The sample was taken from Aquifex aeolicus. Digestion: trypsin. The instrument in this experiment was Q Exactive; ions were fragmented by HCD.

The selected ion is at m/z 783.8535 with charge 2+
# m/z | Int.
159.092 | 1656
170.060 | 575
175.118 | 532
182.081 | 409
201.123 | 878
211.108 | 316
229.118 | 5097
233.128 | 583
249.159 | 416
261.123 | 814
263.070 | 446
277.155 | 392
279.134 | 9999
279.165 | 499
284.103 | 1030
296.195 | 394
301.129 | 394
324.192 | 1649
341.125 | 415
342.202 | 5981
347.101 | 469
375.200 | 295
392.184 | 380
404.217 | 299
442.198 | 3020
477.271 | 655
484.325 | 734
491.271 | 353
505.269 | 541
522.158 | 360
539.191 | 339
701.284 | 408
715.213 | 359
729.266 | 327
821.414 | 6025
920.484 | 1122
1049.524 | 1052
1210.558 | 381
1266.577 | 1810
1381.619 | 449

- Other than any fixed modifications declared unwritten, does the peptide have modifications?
  Yes, it has carbamidomethylation on C4.

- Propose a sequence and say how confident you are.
  WNGC[Carbamidomethyl]EVPYSVAER
Match confidence: 0.99

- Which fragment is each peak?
  * 175.118 = y1
* 375.200 = y3
* 821.414 = y7
* 920.484 = y8
* 1049.524 = y9
* 1266.577 = y11
* 301.129 = b2
* 284.103 = b2-NH3
* 341.125 = b3-NH3
* 729.266 = b6-NH3
* 347.101 = internal GC[Carbamidomethyl]E
* 159.092 = immonium W

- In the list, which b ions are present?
  b2.

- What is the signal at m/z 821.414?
  The ion observed at m/z 821.414 is y7. It represents the last 7 residues (PYSVAER), charge 1+.

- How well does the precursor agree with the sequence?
  From the calculated m/z, 783.8539, an error of -0.5 ppm follows.

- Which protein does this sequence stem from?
  Shikimate dehydrogenase (NADP(+)) (aroE, O67049), residues 250 to 262.